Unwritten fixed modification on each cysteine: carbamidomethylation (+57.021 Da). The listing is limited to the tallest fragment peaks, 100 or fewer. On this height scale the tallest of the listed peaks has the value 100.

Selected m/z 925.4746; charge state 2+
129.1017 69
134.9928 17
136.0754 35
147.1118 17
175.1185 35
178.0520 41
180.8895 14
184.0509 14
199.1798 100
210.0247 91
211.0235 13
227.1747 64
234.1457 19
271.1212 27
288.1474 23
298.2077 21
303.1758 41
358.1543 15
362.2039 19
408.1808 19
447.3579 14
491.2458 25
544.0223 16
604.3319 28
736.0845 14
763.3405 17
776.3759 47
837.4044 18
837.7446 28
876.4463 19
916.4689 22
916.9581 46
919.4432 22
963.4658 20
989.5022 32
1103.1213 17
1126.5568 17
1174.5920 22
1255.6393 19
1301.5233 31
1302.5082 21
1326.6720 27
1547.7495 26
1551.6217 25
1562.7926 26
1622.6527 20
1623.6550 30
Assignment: MRHVISYSLSPFEQR [99%]
Monoisotopic mass: 1848.9305 Da; Error: +2.2 ppm; Matched intensity: 30%; Backbone bonds with an ion: 8 of 14; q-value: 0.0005; Protein: Cytochrome b-c1 complex subunit 8 (UQCRQ, O14949); Protein positions: 11-25; Measured neutral mass: 1848.935 Da; Residues the ladder does not order: M1-R2, H3-V4, I5-S6, L9-S10, P11-E13
Assigned peaks: y1 = 175.1185; y2 = 303.1758; y7 = 876.4463; y8 = 963.4658; y9 = 1126.5568; y11 = 1326.6720; y13 = 1562.7926; b2 = 288.1474; b10 = 1174.5920; b13 = 1547.7495; b2-NH3 = 271.1212; b3-NH3 = 408.1808; precursor-H2O^2 = 916.4689; precursor-NH3^2 = 916.9581; Imm-Y = 136.0754

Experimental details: Species in the dataset: Homo sapiens and Mus musculus. The peptides result from digestion with trypsin. Spectra from Q Exactive.